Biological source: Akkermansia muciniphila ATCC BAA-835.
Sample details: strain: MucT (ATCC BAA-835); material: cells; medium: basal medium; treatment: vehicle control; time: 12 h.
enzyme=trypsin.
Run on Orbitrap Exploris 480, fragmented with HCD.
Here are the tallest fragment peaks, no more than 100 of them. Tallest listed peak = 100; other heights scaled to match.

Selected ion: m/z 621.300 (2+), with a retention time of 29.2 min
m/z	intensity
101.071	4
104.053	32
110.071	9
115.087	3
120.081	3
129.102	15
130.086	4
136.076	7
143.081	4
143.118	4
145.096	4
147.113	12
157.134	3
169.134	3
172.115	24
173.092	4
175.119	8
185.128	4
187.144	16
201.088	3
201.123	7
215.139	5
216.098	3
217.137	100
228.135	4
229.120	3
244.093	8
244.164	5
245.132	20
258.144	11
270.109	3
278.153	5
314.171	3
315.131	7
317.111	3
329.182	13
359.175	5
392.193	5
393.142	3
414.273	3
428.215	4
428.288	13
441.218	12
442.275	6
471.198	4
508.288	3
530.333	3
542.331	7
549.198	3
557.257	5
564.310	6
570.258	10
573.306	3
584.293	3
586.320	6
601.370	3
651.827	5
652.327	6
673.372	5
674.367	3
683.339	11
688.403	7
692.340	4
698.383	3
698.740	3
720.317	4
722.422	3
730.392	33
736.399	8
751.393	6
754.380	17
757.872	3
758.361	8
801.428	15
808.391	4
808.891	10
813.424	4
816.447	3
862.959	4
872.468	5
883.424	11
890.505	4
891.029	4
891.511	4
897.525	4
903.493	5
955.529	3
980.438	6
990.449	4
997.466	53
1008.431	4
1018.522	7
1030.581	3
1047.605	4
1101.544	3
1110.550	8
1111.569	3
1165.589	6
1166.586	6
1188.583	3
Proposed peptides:
#1 MINEALEYMK (99%)
PTMs: none | Molecular formula: C54H88N12O17S2 | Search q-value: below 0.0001 | Measured neutral mass: 1240.585 Da
Assigned peaks: immonium M at 104.053 | y_1-H2O at 129.102 | y_1-NH3 at 130.086 | immonium Y at 136.076 | y_1 at 147.113 | a_2 at 217.137 | b_2 at 245.132 | y_2 at 278.153 | internal EAL at 314.171 | internal NEA at 315.131 | b_3 at 359.175 | internal INEA at 428.215 | y_3 at 441.218 | y_4 at 570.258 | y_5 at 683.339 | y_6 at 754.380 | y_7 at 883.424 | y_8-NH3 at 980.438 | y_8 at 997.466 | y_9 at 1110.550
Apparently also in the isolation window: SGIAIMTSGGDAAGMNPAIK/3 at m/z 621.31, with b_3 at 258.144 | b_4 at 329.182 | y_4 at 428.288 | y_5 at 542.331 | b_6 at 573.306 | y_6 at 673.372 | y_7 at 730.392 | y_8 at 801.428 | y_9 at 872.468